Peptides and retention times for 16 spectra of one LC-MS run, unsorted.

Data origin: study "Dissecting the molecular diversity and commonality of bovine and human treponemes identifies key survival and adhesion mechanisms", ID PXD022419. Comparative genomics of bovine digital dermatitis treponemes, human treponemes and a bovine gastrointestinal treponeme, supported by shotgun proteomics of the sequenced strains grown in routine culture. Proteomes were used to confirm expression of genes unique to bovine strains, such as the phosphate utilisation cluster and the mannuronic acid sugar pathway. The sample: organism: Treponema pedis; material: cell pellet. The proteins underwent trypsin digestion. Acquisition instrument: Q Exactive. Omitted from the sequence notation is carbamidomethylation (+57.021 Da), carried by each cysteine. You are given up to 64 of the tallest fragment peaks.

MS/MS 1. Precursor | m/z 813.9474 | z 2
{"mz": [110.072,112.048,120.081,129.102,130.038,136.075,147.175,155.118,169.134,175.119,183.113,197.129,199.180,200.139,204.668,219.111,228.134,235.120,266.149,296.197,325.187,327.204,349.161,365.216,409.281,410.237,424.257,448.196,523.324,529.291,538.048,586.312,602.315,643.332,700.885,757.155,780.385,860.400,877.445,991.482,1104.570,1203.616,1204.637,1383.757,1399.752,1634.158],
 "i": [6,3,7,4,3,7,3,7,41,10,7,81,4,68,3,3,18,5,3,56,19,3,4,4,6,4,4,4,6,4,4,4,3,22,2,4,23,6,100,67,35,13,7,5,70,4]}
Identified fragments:
y(1): 175.119
y(4): 529.291
y(5): 586.312
y(6): 643.332
y(7): 780.385
y(8): 877.445
y(9): 991.482
y(10): 1104.570
y(11)²⁺: 602.315
y(13): 1399.752
b(2): 228.134
b(3): 325.187
b(4): 424.257
b(5): 523.324
y(8)-NH3: 860.400
a(2): 200.139
internal-PV-CO: 169.134
internal-PV: 197.129
internal-PH: 235.120
internal-PVV: 296.197
internal-VIN: 327.204
internal-NPH: 349.161
internal-LPVV: 409.281
Imm-H: 110.072
Best candidate: NLPVVINPHGGPWAR
Est. probability: 99%
tR = 49.3 min

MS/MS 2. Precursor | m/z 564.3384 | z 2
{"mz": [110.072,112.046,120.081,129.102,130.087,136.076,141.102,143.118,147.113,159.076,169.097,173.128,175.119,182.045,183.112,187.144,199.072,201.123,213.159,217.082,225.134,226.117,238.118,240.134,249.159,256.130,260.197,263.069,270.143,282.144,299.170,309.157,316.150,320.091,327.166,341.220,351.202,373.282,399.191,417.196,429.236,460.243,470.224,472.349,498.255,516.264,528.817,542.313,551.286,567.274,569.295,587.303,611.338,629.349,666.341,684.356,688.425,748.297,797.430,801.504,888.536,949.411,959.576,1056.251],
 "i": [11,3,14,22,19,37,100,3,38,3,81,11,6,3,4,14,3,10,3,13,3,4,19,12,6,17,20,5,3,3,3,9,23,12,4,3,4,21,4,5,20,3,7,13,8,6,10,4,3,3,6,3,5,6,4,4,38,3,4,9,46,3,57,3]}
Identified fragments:
y(1): 147.113
y(2): 260.197
y(3): 373.282
y(4): 472.349
y(6): 688.425
y(7): 801.504
y(8): 888.536
y(9): 959.576
y(10)²⁺: 528.817
b(2): 169.097
b(3): 240.134
b(4): 327.166
y(1)-H2O: 129.102
y(1)-NH3: 130.087
b(4)-H2O: 309.157
a(2): 141.102
a(4): 299.170
internal-AS: 159.076
internal-SI-CO: 173.128
internal-SI-H2O: 183.112
internal-SE-H2O: 199.072
internal-SI: 201.123
internal-VL: 213.159
internal-SE: 217.082
internal-PAS-H2O: 238.118
internal-PAS: 256.130
internal-SEV: 316.150
internal-SISE: 417.196
internal-ISEV: 429.236
Best candidate: APASISEVLIK
Est. probability: 99%
tR = 44.3 min

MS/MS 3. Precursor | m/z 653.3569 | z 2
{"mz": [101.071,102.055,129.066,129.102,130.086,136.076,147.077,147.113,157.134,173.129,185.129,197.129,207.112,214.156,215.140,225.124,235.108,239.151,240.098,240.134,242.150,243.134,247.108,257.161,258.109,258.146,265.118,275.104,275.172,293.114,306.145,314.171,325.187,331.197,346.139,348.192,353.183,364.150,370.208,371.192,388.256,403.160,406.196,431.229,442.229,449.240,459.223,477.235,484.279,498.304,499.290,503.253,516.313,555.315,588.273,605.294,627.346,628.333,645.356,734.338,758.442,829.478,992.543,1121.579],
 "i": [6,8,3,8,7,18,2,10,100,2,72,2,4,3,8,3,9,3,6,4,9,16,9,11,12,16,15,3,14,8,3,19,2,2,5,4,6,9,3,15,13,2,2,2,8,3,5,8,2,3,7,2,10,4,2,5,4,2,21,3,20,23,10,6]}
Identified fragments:
y(1): 147.113
y(2): 275.172
y(3): 388.256
y(4): 516.313
y(5): 645.356
y(6): 758.442
y(7): 829.478
y(8): 992.543
y(9): 1121.579
b(2): 185.129
b(3): 314.171
b(4): 477.235
y(1)-H2O: 129.102
y(1)-NH3: 130.086
y(2)-H2O: 257.161
y(2)-NH3: 258.146
y(4)-H2O: 498.304
y(4)-NH3: 499.290
y(5)-H2O: 627.346
y(5)-NH3: 628.333
b(4)-H2O: 459.223
a(2): 157.134
a(4): 449.240
internal-YA-CO: 207.112
internal-QI-CO: 214.156
internal-LE-CO: 215.140
internal-LE-H2O: 225.124
internal-YA: 235.108
internal-EQ-H2O: 240.098
internal-QI: 242.150
internal-LE: 243.134
internal-EQ: 258.109
internal-EY-CO: 265.118
internal-EY-H2O: 275.104
internal-EY: 293.114
internal-EYA-H2O: 346.139
internal-YAI: 348.192
internal-IEQ-H2O: 353.183
internal-EYA: 364.150
internal-QIQ: 370.208
internal-IEQ: 371.192
internal-LEY: 406.196
internal-AIEQ: 442.229
internal-IEQI: 484.279
Imm-Q: 101.071
Imm-E: 102.055
Imm-Y: 136.076
Best candidate: ALEYAIEQIQK
Est. probability: 99%
tR = 43.8 min

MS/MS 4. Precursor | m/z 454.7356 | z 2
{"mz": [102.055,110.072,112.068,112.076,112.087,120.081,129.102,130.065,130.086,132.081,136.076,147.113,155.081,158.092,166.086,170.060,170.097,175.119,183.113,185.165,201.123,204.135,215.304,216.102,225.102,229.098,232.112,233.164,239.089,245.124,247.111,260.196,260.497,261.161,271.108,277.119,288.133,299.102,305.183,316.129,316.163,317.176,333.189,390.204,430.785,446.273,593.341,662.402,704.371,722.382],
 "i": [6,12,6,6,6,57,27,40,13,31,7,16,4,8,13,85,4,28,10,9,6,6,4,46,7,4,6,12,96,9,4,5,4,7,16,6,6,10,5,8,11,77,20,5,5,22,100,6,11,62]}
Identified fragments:
y(1): 175.119
y(3): 333.189
y(4): 446.273
y(5): 593.341
y(6): 722.382
b(2): 316.129
y(1)-NH3: 158.092
y(2)-NH3: 245.124
y(3)-NH3: 316.163
y(6)-H2O: 704.371
a(2): 288.133
internal-EFI: 390.204
Imm-E: 102.055
Imm-R-NH3: 112.087
Imm-F: 120.081
Best candidate: WEFIASR
Est. probability: 99%
tR = 43.4 min

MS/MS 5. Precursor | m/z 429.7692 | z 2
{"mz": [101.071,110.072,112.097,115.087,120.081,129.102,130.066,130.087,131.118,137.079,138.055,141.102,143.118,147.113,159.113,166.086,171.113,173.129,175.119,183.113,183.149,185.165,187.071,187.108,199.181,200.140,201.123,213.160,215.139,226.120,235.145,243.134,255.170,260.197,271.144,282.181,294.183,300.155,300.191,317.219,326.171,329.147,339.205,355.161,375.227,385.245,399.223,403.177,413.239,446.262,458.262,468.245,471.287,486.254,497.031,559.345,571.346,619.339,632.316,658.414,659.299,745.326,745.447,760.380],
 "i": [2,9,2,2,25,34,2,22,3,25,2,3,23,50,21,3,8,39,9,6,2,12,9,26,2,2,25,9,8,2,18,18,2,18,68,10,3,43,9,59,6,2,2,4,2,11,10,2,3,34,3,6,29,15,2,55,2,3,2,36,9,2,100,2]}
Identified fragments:
y(1): 147.113
y(2): 260.197
y(3): 317.219
y(4): 446.262
y(5): 559.345
y(6): 658.414
y(7): 745.447
b(2): 201.123
b(3): 300.191
y(1)-H2O: 129.102
y(1)-NH3: 130.087
b(2)-H2O: 183.113
b(3)-H2O: 282.181
a(2): 173.129
internal-GI-CO: 143.118
internal-SV-CO: 159.113
internal-GI: 171.113
internal-VL-CO: 185.165
internal-EG: 187.071
internal-SV: 187.108
internal-VL: 213.160
internal-LE-CO: 215.139
internal-LE: 243.134
internal-LEG: 300.155
internal-VLEG: 399.223
internal-LEGI: 413.239
Best candidate: ISVLEGIK
Est. probability: 99%
tR = 40.1 min

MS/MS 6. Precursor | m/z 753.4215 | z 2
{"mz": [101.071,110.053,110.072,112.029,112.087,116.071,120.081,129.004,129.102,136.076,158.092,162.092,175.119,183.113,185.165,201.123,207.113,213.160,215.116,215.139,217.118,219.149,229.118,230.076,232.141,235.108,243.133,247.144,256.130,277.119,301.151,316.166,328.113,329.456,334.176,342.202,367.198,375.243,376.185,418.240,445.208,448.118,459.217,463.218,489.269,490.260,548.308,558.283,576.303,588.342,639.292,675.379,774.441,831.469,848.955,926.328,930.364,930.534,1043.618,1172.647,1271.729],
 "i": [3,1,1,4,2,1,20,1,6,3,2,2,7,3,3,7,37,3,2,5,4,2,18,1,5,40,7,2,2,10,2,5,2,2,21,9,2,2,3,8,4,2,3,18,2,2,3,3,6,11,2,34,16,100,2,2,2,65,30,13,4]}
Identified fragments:
y(1): 175.119
y(2): 232.141
y(4): 418.240
y(6): 588.342
y(8): 774.441
y(10): 930.534
y(11): 1043.618
y(13): 1271.729
b(2): 235.108
b(3): 334.176
b(4): 463.218
b(5): 576.303
y(1)-NH3: 158.092
y(2)-NH3: 215.116
b(3)-H2O: 316.166
b(4)-H2O: 445.208
a(2): 207.113
a(5): 548.308
internal-IS-H2O: 183.113
internal-LV-CO: 185.165
internal-IS: 201.123
internal-LV: 213.160
internal-EL-CO: 215.139
internal-FV-CO: 219.149
internal-VE: 229.118
internal-EL: 243.133
internal-FV: 247.144
internal-GVSG: 301.151
internal-VEL: 342.202
internal-FVE: 376.185
internal-FVEL: 489.269
Imm-R-NH3: 112.087
Imm-F: 120.081
Best candidate: SFVELVGVSGISVGR
Est. probability: 99%
tR = 60.5 min

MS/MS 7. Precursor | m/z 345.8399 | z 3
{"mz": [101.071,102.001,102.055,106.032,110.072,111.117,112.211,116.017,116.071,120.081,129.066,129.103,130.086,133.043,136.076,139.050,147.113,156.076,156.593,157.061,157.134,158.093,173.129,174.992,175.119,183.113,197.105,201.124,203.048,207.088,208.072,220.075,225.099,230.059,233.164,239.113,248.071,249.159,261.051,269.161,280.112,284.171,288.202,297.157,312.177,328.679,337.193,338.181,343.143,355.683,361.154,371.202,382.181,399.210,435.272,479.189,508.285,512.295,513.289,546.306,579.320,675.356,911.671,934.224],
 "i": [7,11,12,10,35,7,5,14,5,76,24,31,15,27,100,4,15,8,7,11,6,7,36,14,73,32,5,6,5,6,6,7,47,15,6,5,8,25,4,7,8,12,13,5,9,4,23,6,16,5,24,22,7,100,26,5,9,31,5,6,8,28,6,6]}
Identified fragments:
y(1): 175.119
y(2): 312.177
y(2)²⁺: 156.593
y(3): 399.210
y(4): 512.295
y(5): 675.356
y(5)²⁺: 338.181
b(2): 248.071
b(3): 361.154
y(1)-NH3: 158.093
y(3)-NH3: 382.181
b(2)-H2O: 230.059
b(3)-H2O: 343.143
a(1): 133.043
a(2): 220.075
internal-SI-CO: 173.129
internal-SI-H2O: 183.113
internal-SH-CO: 197.105
internal-SI: 201.124
internal-SH-H2O: 207.088
internal-SH: 225.099
Imm-H: 110.072
Imm-Y: 136.076
Best candidate: CSIYISHR
Est. probability: 99%
tR = 24.8 min

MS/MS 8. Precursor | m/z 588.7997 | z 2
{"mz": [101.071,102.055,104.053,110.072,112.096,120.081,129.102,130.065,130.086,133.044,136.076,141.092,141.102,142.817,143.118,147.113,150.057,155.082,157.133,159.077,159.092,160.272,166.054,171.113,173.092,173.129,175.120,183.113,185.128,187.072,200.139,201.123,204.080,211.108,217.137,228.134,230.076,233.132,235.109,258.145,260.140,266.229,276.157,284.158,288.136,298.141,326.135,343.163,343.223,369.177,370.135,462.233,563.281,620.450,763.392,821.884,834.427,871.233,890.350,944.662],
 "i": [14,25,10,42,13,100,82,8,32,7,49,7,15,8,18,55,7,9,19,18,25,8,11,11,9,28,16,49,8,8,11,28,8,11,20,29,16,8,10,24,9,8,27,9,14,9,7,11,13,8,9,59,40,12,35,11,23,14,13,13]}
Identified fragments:
y(1): 147.113
y(2): 276.157
y(3): 462.233
y(4): 563.281
y(6): 763.392
y(7): 834.427
b(2): 228.134
b(3): 343.163
y(1)-H2O: 129.102
y(1)-NH3: 130.086
y(2)-H2O: 258.145
b(2)-NH3: 211.108
b(3)-NH3: 326.135
a(2): 200.139
Imm-E: 102.055
Imm-W: 159.092
Best candidate: LNDASLTWEK
Est. probability: 99%
tR = 37.8 min

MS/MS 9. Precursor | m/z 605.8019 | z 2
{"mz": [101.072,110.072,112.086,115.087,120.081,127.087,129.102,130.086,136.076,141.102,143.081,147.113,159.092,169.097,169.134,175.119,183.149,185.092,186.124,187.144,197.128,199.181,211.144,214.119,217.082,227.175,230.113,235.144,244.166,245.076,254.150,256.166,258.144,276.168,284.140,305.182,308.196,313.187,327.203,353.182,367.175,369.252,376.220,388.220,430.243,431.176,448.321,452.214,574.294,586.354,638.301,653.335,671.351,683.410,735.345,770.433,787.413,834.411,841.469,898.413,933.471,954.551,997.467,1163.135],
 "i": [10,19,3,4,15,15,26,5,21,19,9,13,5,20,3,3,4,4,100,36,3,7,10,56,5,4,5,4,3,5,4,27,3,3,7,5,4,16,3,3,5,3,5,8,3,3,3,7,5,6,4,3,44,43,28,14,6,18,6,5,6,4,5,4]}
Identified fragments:
y(1): 147.113
y(3): 305.182
y(4): 452.214
y(5): 638.301
y(6): 735.345
y(7): 898.413
y(8): 997.467
b(2): 214.119
b(3): 313.187
y(1)-H2O: 129.102
y(1)-NH3: 130.086
y(4)-CH4SO: 388.220
y(5)-CH4SO: 574.294
y(6)-CH4SO: 671.351
y(7)-CH4SO: 834.411
a(2): 186.124
internal-PWM(ox): 431.176
Imm-Y: 136.076
Imm-W: 159.092
Best candidate: NVVYPWM(ox)SAK
Est. probability: 99%
Probably mixed in: AALLASPPLTQK [z=2] - b(2) 143.081, b(3) 256.166, b(4) 369.252, y(3) 376.220, y(5) 586.354, y(6) 683.410
tR = 41.1 min

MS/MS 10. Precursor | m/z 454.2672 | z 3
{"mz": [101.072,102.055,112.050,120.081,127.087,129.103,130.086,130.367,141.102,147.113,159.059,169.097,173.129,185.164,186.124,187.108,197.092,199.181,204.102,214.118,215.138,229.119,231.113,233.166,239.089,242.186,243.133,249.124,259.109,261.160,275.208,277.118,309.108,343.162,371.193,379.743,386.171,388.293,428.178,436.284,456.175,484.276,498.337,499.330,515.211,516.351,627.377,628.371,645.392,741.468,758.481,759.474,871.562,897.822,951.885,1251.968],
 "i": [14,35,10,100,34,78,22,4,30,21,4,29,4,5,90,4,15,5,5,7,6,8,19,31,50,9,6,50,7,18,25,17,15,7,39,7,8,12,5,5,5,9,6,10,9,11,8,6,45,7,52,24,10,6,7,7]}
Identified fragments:
y(1): 147.113
y(2): 275.208
y(3): 388.293
y(4): 516.351
y(5): 645.392
y(6): 758.481
y(6)²⁺: 379.743
y(7): 871.562
y(7)²⁺: 436.284
b(2): 214.118
b(3): 343.162
y(1)-H2O: 129.103
y(1)-NH3: 130.086
y(4)-H2O: 498.337
y(4)-NH3: 499.330
y(5)-H2O: 627.377
y(5)-NH3: 628.371
b(2)-NH3: 197.092
a(2): 186.124
internal-LE-CO: 215.138
internal-VE: 229.119
internal-FI-CO: 233.166
internal-LK: 242.186
internal-LE: 243.133
internal-EF-CO: 249.124
internal-EF-H2O: 259.109
internal-FI: 261.160
internal-EF: 277.118
internal-LEQ: 371.193
internal-ILEQ: 484.276
Imm-Q: 101.072
Imm-E: 102.055
Imm-F: 120.081
Best candidate: NVEFILEQLKK
Est. probability: 99%
tR = 50.3 min

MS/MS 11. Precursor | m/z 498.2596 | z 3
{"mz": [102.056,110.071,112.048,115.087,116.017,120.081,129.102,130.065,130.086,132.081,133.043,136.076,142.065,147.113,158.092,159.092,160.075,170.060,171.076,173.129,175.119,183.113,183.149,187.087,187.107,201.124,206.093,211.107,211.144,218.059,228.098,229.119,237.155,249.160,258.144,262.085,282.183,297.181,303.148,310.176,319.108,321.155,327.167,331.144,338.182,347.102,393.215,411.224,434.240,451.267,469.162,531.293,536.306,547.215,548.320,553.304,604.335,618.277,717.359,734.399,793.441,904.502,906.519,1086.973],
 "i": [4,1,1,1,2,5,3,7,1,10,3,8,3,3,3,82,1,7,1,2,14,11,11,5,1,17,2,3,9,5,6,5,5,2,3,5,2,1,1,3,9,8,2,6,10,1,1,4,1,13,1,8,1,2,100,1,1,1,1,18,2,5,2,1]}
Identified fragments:
y(1): 175.119
y(2): 338.182
y(3): 451.267
y(4): 548.320
y(5): 734.399
y(7): 904.502
b(2): 229.119
y(1)-NH3: 158.092
y(2)-NH3: 321.155
y(3)-NH3: 434.240
y(4)-NH3: 531.293
b(2)-H2O: 211.107
b(3)-H2O: 310.176
b(4)-H2O: 411.224
a(1): 102.056
a(2): 201.124
internal-PL-CO: 183.149
internal-PL: 211.144
internal-CG: 218.059
internal-TC: 262.085
internal-TCG: 319.108
internal-CGL: 331.144
Imm-C(cam): 133.043
Imm-Y: 136.076
Imm-W: 159.092
Best candidate: EVVTCGLWPLYR
Est. probability: 99%
tR = 59.9 min

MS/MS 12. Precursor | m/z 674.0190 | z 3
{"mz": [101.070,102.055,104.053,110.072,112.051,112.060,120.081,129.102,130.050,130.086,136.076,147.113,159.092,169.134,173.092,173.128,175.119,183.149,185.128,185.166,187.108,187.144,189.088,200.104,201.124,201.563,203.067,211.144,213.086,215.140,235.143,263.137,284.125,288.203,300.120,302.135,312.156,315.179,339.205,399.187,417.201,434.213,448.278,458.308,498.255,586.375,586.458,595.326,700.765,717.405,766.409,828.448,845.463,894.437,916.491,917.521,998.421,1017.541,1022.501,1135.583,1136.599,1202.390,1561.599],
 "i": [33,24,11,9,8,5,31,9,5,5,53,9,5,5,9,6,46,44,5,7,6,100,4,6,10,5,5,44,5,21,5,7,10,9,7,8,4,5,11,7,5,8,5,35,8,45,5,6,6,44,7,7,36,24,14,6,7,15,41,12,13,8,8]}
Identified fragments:
y(1): 175.119
y(2): 288.203
y(4): 458.308
y(5): 586.375
y(6): 717.405
y(7): 845.463
y(8): 916.491
y(9): 1017.541
b(2): 215.140
b(4): 417.201
y(7)-NH3: 828.448
y(17)-H2O²⁺: 894.437
b(3)-H2O: 312.156
b(4)-H2O: 399.187
b(5)-H2O: 498.255
a(2): 187.144
internal-TA: 173.092
internal-LA: 185.128
internal-SV: 187.108
internal-AQ: 200.104
internal-DS: 203.067
internal-DSV-H2O: 284.125
internal-DSV: 302.135
Imm-Q: 101.070
Imm-E: 102.055
Imm-M: 104.053
Best candidate: TLDSVLASSETAQMQGLIR
Est. probability: 99%
tR = 59.4 min

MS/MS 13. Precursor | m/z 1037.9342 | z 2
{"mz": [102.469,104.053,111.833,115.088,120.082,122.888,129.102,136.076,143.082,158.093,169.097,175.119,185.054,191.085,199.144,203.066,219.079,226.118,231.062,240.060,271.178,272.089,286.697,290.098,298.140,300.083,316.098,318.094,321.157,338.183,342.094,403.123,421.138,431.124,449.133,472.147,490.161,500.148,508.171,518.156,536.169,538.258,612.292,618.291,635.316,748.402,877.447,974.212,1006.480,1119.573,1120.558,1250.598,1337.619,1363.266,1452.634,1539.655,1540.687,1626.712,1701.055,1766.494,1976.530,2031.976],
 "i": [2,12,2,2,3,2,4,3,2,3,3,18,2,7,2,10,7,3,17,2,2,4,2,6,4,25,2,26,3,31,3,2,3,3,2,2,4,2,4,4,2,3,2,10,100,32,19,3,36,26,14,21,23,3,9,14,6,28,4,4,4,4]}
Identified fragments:
y(1): 175.119
y(2): 338.183
y(4): 538.258
y(5): 635.316
y(6): 748.402
y(7): 877.447
y(8): 1006.480
y(9): 1119.573
y(10): 1250.598
y(11): 1337.619
y(14): 1626.712
b(2): 231.062
b(3): 318.094
b(4): 449.133
b(5): 536.169
y(1)-NH3: 158.093
y(2)-NH3: 321.157
y(5)-NH3: 618.291
b(3)-H2O: 300.083
b(4)-H2O: 431.124
b(5)-H2O: 518.156
a(2): 203.066
a(3): 290.098
a(4): 421.138
a(5): 508.171
internal-PA: 169.097
internal-SM-CO: 191.085
internal-SM: 219.079
internal-PAE: 298.140
Imm-M: 104.053
Imm-Y: 136.076
Best candidate: DDSMSSDSMLEELPAEYR
Est. probability: 99%
tR = 61.9 min

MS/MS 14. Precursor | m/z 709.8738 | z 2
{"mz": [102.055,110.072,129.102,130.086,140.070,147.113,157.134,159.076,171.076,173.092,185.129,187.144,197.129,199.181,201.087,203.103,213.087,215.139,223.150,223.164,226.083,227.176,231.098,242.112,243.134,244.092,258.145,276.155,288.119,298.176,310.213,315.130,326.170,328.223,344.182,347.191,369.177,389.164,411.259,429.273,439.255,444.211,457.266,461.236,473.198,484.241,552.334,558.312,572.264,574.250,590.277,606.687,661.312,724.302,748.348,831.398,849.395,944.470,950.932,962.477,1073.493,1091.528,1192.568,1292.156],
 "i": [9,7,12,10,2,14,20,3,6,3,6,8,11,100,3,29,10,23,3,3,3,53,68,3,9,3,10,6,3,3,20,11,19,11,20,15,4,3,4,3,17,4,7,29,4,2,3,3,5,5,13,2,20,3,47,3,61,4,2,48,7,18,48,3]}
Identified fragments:
y(1): 147.113
y(2): 276.155
y(3): 347.191
y(4): 461.236
y(5): 590.277
y(6): 661.312
y(7): 748.348
y(8): 849.395
y(9): 962.477
y(10): 1091.528
y(11): 1192.568
b(2): 227.176
b(3): 328.223
b(4): 457.266
y(1)-H2O: 129.102
y(1)-NH3: 130.086
y(2)-H2O: 258.145
y(4)-NH3: 444.211
y(5)-H2O: 572.264
y(9)-H2O: 944.470
b(3)-H2O: 310.213
b(4)-H2O: 439.255
b(5)-H2O: 552.334
a(2): 199.181
a(4): 429.273
internal-SA: 159.076
internal-AE-CO: 173.092
internal-LT-CO: 187.144
internal-LT-H2O: 197.129
internal-AE: 201.087
internal-TE-CO: 203.103
internal-TE-H2O: 213.087
internal-LT: 215.139
internal-EN-H2O: 226.083
internal-TE: 231.098
internal-EL: 243.134
internal-EN: 244.092
internal-SAE: 288.119
internal-AEN: 315.130
internal-LTE-H2O: 326.170
internal-LTE: 344.182
internal-TSAE: 389.164
Imm-E: 102.055
Best candidate: LLTELTSAENAEK
Est. probability: 99%
tR = 39.6 min

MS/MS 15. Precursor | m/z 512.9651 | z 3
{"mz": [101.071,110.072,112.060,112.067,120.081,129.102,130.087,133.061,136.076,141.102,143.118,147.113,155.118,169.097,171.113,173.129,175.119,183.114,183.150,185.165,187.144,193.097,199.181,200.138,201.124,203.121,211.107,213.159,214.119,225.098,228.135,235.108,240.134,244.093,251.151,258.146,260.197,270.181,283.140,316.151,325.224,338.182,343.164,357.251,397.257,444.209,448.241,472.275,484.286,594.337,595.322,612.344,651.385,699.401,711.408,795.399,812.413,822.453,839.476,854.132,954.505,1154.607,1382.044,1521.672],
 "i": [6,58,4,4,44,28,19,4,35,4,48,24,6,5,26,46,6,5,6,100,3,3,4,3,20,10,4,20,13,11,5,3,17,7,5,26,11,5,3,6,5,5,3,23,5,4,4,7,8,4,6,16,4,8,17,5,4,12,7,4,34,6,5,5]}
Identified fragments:
y(1): 147.113
y(2): 260.197
y(3): 397.257
y(4): 484.286
y(5): 612.344
y(6): 711.408
y(7): 839.476
y(8): 954.505
y(10): 1154.607
b(2): 213.159
b(3): 270.181
y(1)-H2O: 129.102
y(1)-NH3: 130.087
y(5)-H2O: 594.337
y(5)-NH3: 595.322
y(7)-NH3: 822.453
a(2): 185.165
internal-GL-CO: 143.118
internal-GL: 171.113
internal-LS-CO: 173.129
internal-LS-H2O: 183.114
internal-QV-CO: 200.138
internal-LS: 201.124
internal-SH: 225.098
internal-QV: 228.135
internal-GLS-H2O: 240.134
internal-DQ: 244.093
internal-HL: 251.151
internal-GLS: 258.146
internal-SID: 316.151
internal-SHL: 338.182
internal-DQV: 343.164
internal-SIDQ: 444.209
Imm-Q: 101.071
Imm-H: 110.072
Best candidate: LVGLSIDQVQSHLK
Est. probability: 99%
tR = 46.5 min

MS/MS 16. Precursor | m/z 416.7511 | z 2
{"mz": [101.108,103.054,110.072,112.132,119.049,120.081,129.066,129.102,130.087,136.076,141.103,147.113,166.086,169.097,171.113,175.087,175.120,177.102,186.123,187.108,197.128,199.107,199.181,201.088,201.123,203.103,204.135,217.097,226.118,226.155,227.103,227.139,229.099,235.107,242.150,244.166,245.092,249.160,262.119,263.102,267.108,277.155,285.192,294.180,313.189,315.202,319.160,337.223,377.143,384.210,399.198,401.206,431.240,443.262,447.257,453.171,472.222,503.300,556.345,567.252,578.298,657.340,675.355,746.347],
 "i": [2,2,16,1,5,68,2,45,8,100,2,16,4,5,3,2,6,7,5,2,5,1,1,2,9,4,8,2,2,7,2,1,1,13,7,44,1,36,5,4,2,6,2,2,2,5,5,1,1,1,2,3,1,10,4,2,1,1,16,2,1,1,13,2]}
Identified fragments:
y(1): 147.113
y(2): 244.166
y(3): 315.202
y(5): 443.262
y(6): 556.345
b(2): 277.155
b(4): 447.257
y(1)-H2O: 129.102
y(1)-NH3: 130.087
y(2)-H2O: 226.155
y(2)-NH3: 227.139
a(2): 249.160
internal-GA: 129.066
internal-AP-CO: 141.103
internal-AP: 169.097
internal-LG: 171.113
internal-LGA: 242.150
internal-LGAA: 313.189
Imm-K: 101.108
Imm-Y: 136.076
Best candidate: YLLGAAPK
Est. probability: 99%
tR = 33.6 min